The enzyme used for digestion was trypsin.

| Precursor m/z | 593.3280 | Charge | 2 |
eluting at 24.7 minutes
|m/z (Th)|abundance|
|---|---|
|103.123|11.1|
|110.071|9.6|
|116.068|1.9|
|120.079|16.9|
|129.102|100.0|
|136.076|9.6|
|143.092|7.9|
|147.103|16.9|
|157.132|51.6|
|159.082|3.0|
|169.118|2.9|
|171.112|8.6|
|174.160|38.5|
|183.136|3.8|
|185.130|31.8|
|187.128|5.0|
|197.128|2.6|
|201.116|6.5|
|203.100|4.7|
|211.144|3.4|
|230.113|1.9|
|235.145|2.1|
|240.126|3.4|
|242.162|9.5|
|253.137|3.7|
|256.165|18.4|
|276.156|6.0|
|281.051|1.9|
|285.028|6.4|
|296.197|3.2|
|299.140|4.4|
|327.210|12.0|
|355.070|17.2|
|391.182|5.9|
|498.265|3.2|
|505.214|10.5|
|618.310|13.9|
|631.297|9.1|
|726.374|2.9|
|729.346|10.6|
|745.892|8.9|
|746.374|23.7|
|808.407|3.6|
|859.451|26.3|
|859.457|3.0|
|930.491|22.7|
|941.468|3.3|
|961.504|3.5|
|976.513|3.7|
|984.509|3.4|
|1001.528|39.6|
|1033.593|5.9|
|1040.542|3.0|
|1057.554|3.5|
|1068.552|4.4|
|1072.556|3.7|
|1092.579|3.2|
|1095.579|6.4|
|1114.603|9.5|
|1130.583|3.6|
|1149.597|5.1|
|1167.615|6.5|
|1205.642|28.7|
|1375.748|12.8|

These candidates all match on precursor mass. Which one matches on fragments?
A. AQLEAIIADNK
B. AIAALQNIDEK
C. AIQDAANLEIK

Choice B, AIAALQNIDEK.

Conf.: very high, 99%
Marked peaks: 129.102 is y1-H2O, 157.132 is a2, 185.130 is b2, 256.165 is b3, 276.156 is y2, 391.182 is y3, 618.310 is y5, 729.346 is y6-NH3, 746.374 is y6, 859.451 is y7, 930.491 is y8, 984.509 is y9-NH3, 1001.528 is y9, 1114.603 is y10